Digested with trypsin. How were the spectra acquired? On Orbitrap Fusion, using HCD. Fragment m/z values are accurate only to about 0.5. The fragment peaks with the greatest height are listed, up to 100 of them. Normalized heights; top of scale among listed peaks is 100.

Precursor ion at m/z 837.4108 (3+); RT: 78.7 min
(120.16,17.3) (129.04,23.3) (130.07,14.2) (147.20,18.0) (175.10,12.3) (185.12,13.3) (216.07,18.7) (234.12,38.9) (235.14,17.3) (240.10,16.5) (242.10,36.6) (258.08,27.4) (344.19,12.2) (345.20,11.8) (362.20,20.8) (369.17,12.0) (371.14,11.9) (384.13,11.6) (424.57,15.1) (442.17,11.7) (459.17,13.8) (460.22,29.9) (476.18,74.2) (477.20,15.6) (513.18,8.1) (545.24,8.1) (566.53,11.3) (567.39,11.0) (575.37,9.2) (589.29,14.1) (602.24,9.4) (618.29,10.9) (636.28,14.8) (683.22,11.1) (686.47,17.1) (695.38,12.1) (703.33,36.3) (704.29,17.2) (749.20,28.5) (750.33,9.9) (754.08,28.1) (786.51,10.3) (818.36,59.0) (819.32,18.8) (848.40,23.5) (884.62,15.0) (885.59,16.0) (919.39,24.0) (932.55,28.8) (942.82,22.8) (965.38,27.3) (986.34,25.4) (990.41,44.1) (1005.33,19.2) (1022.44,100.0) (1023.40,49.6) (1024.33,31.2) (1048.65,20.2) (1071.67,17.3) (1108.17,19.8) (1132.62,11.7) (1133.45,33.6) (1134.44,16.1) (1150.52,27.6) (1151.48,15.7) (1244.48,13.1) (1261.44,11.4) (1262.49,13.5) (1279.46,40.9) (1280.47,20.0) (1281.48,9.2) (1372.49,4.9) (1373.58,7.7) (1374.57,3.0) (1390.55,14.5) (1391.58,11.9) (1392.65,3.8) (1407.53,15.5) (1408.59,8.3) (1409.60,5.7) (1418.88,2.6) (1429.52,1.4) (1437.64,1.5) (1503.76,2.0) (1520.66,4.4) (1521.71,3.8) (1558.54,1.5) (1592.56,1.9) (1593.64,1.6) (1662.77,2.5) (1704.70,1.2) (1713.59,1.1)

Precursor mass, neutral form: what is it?
2509.211 Da, i.e. (m/z − 1.00728) × 3.

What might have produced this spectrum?
FSSQGEIVAALQEQGFDNINQSK (prob. 99%)

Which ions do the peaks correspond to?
{"y1-H2O": 129.04, "y1": 147.20, "y2-H2O": 216.07, "y2": 234.12, "y3-H2O": 344.19, "y3": 362.20, "y4-NH3": 459.17, "y4": 476.18, "y4 iso1": 477.20, "y5": 589.29, "b6-H2O": 618.29, "b6": 636.28, "y12-H2O^2": 695.38, "y6": 703.33, "b7": 749.20, "b7 iso1": 750.33, "y7": 818.36, "y7 iso1": 819.32, "b8": 848.40, "b9": 919.39, "y8": 965.38, "b10": 990.41, "y9": 1022.44, "y9 iso1": 1023.40, "y10-NH3": 1133.45, "y10-NH3 iso1": 1134.44, "y10": 1150.52, "y10 iso1": 1151.48, "y11-NH3": 1262.49, "y11": 1279.46, "y11 iso1": 1280.47, "y12-NH3": 1390.55, "y12-NH3 iso1": 1391.58, "y12": 1407.53, "y12 iso1": 1408.59, "y13": 1520.66, "y13 iso1": 1521.71, "y15": 1662.77}

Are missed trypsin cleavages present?
Zero.

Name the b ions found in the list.
b6, b7, b8, b9 and b10.

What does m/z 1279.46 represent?
The ion y11 accounts for m/z 1279.46: the last 11 residues (EQGFDNINQSK), charge 1+.